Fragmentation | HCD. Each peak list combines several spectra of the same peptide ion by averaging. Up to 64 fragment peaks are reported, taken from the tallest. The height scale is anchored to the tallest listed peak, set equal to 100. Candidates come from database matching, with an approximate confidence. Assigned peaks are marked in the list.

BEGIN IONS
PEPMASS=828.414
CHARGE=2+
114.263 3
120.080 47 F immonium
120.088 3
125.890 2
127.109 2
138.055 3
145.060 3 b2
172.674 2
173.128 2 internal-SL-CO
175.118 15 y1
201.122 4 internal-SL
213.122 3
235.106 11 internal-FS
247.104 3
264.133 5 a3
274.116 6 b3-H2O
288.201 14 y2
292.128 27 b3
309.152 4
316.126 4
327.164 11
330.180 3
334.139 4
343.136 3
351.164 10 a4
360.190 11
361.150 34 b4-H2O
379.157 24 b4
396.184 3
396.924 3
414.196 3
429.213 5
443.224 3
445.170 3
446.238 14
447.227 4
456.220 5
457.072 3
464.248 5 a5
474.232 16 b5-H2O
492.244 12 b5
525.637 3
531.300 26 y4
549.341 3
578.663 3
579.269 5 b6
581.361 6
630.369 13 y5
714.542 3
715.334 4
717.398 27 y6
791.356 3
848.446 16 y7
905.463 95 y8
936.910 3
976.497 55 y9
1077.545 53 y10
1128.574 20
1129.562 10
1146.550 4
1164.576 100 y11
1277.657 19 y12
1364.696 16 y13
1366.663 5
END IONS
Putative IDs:
  SGFSLSTAGMSVGWIR | secure
Modified residues: none | Chemical formula: C73H114N20O22S | Bonds covered: 13 of 15